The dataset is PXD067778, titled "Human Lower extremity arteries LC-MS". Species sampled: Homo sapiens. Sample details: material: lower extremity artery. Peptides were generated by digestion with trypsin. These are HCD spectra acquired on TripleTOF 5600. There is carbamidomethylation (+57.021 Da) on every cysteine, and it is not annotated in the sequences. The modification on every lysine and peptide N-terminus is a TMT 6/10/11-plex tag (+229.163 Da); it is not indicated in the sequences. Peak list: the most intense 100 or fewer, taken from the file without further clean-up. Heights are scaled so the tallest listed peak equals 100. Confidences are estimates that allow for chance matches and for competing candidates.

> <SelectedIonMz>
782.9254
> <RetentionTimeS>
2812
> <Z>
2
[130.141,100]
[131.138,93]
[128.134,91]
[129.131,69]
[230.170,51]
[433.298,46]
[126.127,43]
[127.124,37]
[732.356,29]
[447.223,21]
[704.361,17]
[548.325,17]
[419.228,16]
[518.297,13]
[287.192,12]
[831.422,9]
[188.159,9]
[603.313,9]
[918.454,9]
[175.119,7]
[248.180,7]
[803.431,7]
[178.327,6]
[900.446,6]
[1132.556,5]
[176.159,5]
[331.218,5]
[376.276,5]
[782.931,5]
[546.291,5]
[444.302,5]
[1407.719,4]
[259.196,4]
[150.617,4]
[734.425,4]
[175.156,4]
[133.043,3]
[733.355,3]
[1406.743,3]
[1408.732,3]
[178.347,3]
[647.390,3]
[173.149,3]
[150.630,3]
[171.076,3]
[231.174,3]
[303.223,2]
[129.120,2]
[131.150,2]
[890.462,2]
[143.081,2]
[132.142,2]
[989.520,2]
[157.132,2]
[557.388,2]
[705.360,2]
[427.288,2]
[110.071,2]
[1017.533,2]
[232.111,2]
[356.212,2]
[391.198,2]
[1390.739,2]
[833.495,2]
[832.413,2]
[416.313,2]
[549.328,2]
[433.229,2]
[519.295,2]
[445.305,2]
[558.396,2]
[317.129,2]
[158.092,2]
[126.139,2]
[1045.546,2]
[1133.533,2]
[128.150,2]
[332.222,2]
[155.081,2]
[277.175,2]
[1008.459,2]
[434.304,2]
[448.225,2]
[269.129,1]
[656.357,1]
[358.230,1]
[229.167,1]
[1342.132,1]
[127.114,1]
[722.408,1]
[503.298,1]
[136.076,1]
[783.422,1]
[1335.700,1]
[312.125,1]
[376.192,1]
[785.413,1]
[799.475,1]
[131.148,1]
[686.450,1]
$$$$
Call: GCVGEVSVN(+0.98)GK (very high)
Formula: C60[13C]8H115N15[15N]2O22S; Calculated mass: 1563.8332 Da; Error: +1.9 ppm; Protein: Basement membrane-specific heparan sulfate proteoglycan core protein (HSPG2, P98160); Taxon: Homo sapiens; Neutral mass: 1563.836 Da; Stretches of unproven order: none
Fragment ions: 126.127 is reporter ion, 127.124 is reporter ion, 128.134 is reporter ion, 129.131 is reporter ion, 130.141 is reporter ion, 131.138 is reporter ion, 131.148 is reporter ion, 131.150 is reporter ion, 132.142 is reporter ion 13C, 133.043 is immonium C(cam), 230.170 is whole tag, 231.174 is whole tag 13C, 259.196 is a1, 287.192 is b1, 317.129 is internal-CVG, 376.276 is y1, 419.228 is a2, 433.298 is y2, 434.304 is y2 13C, 447.223 is b2, 448.225 is b2 13C, 518.297 is a3, 519.295 is a3 13C, 546.291 is b3, 548.325 is y3, 549.328 is y3 13C, 603.313 is b4, 647.390 is y4, 704.361 is a5, 705.360 is a5 13C, 732.356 is b5, 733.355 is b5 13C, 734.425 is y5, 803.431 is a6, 831.422 is b6, 833.495 is y6, 890.462 is a7, 900.446 is b7-H2O, 918.454 is b7, 1017.533 is b8, 1132.556 is b9